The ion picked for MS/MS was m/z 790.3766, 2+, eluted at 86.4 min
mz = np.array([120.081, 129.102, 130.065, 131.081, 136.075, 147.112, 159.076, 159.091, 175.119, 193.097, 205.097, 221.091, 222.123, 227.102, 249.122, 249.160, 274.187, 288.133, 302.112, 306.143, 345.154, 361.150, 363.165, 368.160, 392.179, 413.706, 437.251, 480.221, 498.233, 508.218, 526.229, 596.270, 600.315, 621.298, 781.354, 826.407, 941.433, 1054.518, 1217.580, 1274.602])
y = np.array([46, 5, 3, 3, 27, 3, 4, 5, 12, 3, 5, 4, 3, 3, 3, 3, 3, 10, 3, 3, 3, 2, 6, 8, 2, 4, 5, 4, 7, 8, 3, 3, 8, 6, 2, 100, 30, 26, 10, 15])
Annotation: 175.119 y1, 274.187 y2, 437.251 y3, 600.315 y4, 826.407 y6, 413.706 y6(2+), 941.433 y7, 1054.518 y8, 1217.580 y9, 1274.602 y10, 159.076 b2, 306.143 b3, 363.165 b4, 526.229 b5, 288.133 b3-H2O, 345.154 b4-H2O, 508.218 b5-H2O, 621.298 b6-H2O, 131.081 a2, 498.233 a5, 193.097 int GY-CO, 205.097 int FG, 221.091 int GY, 227.102 int PE, 249.122 int TF, 368.160 int FGY, 392.179 int YLD, 120.081 imm F, 136.075 imm Y
Interpretation: GTFGYLDPEYYVR [99%]
Modified residues: none; Formula: C75H102N16O22; Calculated mass: 1578.7355 Da; Mass error: +2.0 ppm; Matched intensity: 91%; Backbone bonds with an ion: 10 of 12; Observed mass: 1578.739 Da

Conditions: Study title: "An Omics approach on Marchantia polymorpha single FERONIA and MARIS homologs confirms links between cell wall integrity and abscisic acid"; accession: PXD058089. Sample from Marchantia polymorpha. The sample: run type: fraction series; material: thallus with rhizoids; pooled conditions: Tak-1, Tak-2, Mpfer-1, Mpmri-1; extract: strong cation exchange fractionation; fraction: SCX fraction 7. Protease used: trypsin. The peptide ions were fragmented by HCD; the mass spectrometer was Q Exactive Plus.